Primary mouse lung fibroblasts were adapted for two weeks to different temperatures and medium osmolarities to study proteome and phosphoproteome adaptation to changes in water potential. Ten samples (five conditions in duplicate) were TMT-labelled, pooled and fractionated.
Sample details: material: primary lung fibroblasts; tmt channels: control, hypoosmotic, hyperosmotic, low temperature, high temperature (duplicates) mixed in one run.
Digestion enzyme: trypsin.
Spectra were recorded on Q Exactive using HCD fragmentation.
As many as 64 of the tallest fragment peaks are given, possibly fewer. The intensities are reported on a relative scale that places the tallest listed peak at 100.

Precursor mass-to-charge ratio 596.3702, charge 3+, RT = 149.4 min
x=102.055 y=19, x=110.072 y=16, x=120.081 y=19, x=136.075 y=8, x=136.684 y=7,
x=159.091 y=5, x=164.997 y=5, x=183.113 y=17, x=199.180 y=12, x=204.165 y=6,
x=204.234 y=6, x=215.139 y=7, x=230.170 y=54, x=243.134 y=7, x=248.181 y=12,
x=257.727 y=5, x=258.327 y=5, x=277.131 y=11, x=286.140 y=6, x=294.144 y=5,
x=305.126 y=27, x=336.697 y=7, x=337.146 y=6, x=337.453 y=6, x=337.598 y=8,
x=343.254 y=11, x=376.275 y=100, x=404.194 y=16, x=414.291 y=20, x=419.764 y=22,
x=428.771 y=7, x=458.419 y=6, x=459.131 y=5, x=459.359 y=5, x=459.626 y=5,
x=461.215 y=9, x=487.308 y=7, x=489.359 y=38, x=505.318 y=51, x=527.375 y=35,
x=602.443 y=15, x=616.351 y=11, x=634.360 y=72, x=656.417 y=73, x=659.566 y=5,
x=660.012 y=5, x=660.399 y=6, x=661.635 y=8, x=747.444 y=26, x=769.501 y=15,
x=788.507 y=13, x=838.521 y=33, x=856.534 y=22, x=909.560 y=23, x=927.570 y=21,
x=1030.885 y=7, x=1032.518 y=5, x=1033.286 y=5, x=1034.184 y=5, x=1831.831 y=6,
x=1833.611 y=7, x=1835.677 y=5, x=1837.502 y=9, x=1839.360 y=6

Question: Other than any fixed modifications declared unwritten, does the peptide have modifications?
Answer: Yes. Mods: a TMT 6/10/11-plex tag on the N-terminus and a TMT 6/10/11-plex tag on K12.

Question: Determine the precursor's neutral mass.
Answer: It comes to 1786.089 Da, via (m/z − 1.00728) × 3.

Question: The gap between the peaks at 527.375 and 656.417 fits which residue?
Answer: They sit 129.042 apart, and that matches glutamate (E) (residue mass 129.043).

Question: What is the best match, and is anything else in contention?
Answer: (tmt)-LALELSALIEEK(tmt)
P(correct): 0.99

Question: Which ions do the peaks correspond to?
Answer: y1 at 376.275; y2 at 505.318; y3 at 634.360; y4 at 747.444; b1 at 343.254; b2 at 414.291; b3 at 527.375; b4 at 656.417; b5 at 769.501; b6 at 856.534; b7 at 927.570; y2-H2O at 487.308; y3-H2O at 616.351; b6-H2O at 838.521; b7-H2O at 909.560; int LE-CO at 215.139; int LE at 243.134; imm(E) at 102.055; cleaved tag at 230.170

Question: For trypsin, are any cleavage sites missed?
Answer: Missed sites: 0.